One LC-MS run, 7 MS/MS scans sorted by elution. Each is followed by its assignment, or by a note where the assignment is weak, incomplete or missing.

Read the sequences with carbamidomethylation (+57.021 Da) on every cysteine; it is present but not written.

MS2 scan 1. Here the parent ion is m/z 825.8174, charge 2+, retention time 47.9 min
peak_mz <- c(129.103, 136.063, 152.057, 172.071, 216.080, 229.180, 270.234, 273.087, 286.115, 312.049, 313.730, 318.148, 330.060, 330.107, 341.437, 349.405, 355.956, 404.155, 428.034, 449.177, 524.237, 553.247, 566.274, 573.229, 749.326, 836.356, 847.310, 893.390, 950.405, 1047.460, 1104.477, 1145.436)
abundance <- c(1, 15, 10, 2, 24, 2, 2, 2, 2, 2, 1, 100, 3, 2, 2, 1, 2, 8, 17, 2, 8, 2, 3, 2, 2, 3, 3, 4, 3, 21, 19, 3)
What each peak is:
b3	172.071
b4	286.115
b5	449.177
y13-H3PO4^2	524.237
y6	566.274
y13^2	573.229
y9-H3PO4	749.326
y10-H3PO4	836.356
y9	847.310
y11-H3PO4	893.390
y12-H3PO4	950.405
y13-H3PO4	1047.460
y14-H3PO4	1104.477
y13	1145.436
Proposed sequence: GGGNYGPGGSGGS[+79.9663]GGYGGR (95%)
PTMs: phosphorylation on S13
Bonds covered: 6 of 18
Order not shown by the fragments: P7-S10, G11-S13, G14-R19

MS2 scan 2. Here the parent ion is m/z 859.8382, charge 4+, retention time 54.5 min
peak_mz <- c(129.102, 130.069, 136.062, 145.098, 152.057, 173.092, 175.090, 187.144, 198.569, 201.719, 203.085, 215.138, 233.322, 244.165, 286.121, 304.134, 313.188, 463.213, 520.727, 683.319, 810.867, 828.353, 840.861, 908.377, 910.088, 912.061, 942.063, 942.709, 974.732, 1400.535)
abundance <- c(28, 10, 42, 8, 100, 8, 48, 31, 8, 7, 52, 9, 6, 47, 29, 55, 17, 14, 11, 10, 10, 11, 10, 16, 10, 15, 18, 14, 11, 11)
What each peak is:
y1-H2O	129.102
int. AT-CO	145.098
int. AT	173.092
a2	175.090
int. TL-CO	187.144
b2	203.085
int. TL	215.138
y2	244.165
b3-H2O	286.121
b3	304.134
y3-H3PO4	313.188
y8^2	463.213
y9^2	520.727
y6	683.319
y8-NH3	908.377
Proposed sequence: MATLTS[+79.9663]GGEKPNKDLES[+79.9663]CSDDDNQGSKS[+79.9663]PK (20%); alternatively MATLTS[+79.9663]GGEKPNKDLESCS[+79.9663]DDDNQGSKS[+79.9663]PK (20%); alternatively MATLTSGGEKPNKDLES[+79.9663]CS[+79.9663]DDDNQGSKS[+79.9663]PK (15%); alternatively MATLT[+79.9663]SGGEKPNKDLES[+79.9663]CSDDDNQGSKS[+79.9663]PK (5%); alternatively other (40%)
Positional isomers that this scan does not fully resolve.

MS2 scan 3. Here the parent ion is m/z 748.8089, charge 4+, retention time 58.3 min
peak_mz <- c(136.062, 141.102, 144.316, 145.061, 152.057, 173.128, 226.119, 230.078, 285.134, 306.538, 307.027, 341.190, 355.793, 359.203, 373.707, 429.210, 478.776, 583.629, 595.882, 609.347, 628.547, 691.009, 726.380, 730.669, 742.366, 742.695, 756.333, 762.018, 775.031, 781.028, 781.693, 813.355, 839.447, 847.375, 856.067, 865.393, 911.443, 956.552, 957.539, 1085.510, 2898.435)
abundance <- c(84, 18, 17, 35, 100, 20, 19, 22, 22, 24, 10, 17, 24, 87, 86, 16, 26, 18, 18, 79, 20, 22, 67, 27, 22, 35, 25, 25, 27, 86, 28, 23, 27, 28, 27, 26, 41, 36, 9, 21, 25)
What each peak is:
b2	145.061
y3-H2O	341.190
y3	359.203
y6^2	373.707
y8^2	478.776
y5	609.347
y13-H3PO4^2	726.380
y19^3	756.333
y21^3	813.355
y8	956.552
Proposed sequence: SGSGS[+79.9663]VGNGSSRYS[+79.9663]PSQNS[+79.9663]PIHHIPSR (15%); alternatively SGS[+79.9663]GSVGNGSSRYS[+79.9663]PSQNS[+79.9663]PIHHIPSR (15%); alternatively SGSGSVGNGSS[+79.9663]RYS[+79.9663]PSQNS[+79.9663]PIHHIPSR (10%); alternatively SGSGSVGNGS[+79.9663]SRYS[+79.9663]PSQNS[+79.9663]PIHHIPSR (5%); alternatively other (55%)
Positional isomers that this scan does not fully resolve.

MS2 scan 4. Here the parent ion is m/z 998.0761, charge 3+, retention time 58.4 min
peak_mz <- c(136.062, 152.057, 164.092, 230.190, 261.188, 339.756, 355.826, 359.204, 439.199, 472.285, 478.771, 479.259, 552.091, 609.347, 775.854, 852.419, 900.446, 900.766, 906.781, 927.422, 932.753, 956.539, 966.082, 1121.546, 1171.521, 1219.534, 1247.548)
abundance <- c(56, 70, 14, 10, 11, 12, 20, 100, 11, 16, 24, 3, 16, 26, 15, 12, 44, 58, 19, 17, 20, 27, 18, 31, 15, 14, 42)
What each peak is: -
Proposed sequence: not identified

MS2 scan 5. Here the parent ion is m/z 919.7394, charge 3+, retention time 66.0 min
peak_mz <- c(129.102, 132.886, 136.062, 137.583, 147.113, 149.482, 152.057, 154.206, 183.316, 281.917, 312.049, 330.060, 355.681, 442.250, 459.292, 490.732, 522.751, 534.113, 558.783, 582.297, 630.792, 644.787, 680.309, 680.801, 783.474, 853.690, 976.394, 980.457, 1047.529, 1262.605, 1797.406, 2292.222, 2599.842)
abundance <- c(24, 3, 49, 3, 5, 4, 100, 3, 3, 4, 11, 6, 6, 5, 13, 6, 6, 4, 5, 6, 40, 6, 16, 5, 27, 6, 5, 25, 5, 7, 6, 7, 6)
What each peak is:
y1-H2O	129.102
y1	147.113
y4	459.292
b9-H3PO4^2	490.732
y10-H3PO4^2	558.783
b11^2	644.787
b12^2	680.309
y7	783.474
b9-H3PO4	980.457
y9	1047.529
Proposed sequence: TDSQSVRHS[+79.9663]PIAPSS[+79.9663]PS[+79.9663]PQVLAQK (25%); alternatively T[+79.9663]DSQSVRHSPIAPSS[+79.9663]PS[+79.9663]PQVLAQK (25%); alternatively TDS[+79.9663]QSVRHSPIAPSS[+79.9663]PS[+79.9663]PQVLAQK (15%); alternatively TDSQS[+79.9663]VRHSPIAPSS[+79.9663]PS[+79.9663]PQVLAQK (10%); alternatively other (25%)
Positional isomers that this scan does not fully resolve.

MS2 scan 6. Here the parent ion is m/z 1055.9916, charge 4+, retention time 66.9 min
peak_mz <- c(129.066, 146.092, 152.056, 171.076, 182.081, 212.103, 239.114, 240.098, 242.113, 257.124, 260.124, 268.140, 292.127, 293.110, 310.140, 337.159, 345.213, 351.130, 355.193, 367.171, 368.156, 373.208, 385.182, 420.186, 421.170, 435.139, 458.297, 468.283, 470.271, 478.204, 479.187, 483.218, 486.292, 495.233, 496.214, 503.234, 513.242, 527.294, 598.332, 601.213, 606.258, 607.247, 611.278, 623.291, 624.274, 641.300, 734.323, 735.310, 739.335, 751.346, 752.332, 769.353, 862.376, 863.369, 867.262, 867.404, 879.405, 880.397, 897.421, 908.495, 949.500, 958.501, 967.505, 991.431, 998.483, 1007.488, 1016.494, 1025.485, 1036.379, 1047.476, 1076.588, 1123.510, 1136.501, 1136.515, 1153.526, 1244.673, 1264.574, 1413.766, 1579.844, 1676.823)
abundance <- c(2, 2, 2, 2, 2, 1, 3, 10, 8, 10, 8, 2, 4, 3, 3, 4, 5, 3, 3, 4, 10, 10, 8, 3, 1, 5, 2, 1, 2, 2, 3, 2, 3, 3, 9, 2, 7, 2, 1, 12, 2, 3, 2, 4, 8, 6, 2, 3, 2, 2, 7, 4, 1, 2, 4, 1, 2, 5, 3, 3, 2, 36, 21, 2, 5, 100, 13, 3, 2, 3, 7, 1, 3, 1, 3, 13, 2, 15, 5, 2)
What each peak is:
b2-H2O	239.114
b2-NH3	240.098
b2	257.124
b3-H2O	367.171
b3-NH3	368.156
b3	385.182
int. QEY	421.170
b4-H2O	495.233
b4-NH3	496.214
b4	513.242
b5-H2O	623.291
b5-NH3	624.274
b5	641.300
b6-H2O	751.346
b6-NH3	752.332
b6	769.353
b7-H2O	879.405
b7-NH3	880.397
b7	897.421
b8	1025.485
b9-NH3	1136.515
b9	1153.526
b10-NH3	1264.574
Proposed sequence: QQQQQQQQQQEYQELFRHM[+15.9949]NQGDAGSLAPSLGGQSMT (30%); alternatively QQQQQQQQQQEYQELFRHMNQGDAGSLAPSLGGQSM[+15.9949]T (30%); alternatively other (40%)
Positional isomers that this scan does not fully resolve.

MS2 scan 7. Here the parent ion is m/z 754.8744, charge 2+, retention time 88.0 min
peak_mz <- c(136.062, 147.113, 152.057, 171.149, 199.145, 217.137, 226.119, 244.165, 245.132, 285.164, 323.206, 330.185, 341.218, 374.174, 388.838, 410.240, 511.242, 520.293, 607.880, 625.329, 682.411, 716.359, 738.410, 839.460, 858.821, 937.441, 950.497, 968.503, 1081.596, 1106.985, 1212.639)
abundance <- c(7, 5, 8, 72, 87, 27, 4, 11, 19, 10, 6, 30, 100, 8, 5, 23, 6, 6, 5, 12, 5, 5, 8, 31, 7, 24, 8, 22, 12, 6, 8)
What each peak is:
y1	147.113
a2	171.149
b2	199.145
int. ML-CO	217.137
y2	244.165
int. ML	245.132
y3-H2O	323.206
b3	330.185
y3	341.218
int. MLE	374.174
y4-H3PO4	410.240
y6-H3PO4	625.329
y7-H3PO4	738.410
y8-H3PO4	839.460
y8	937.441
y9-H3PO4	968.503
y10-H3PO4	1081.596
y11-H3PO4	1212.639
Proposed sequence: VVMLETLSQS[+79.9663]PPK (90%); alternatively VVMLETLS[+79.9663]QSPPK (5%)
Positional isomers that this scan does not fully resolve.
PTMs: phosphorylation on S10
Bonds covered: 6 of 12
Order not shown by the fragments: L4-E5, T6-S10

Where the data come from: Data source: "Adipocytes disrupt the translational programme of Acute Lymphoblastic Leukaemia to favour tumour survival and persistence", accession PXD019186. Sample: Homo sapiens. The study asks how bone marrow adipocytes change the signalling of acute lymphoblastic leukaemia cells. Nalm-6 cells were co-cultured with 3T3-L1 adipocytes or pre-adipocytes for 24 or 72 h, then profiled by label-free phosphoproteomics. There were two biological replicates per condition, each injected twice. Sample conditions: strain: Nalm-6; material: leukaemia cells isolated from co-culture; health: acute lymphoblastic leukaemia; medium: RPMI 1640 with 10% FBS; extract: phosphopeptides (TiO2 enrichment). The peptides result from digestion with trypsin. Measured on Q Exactive.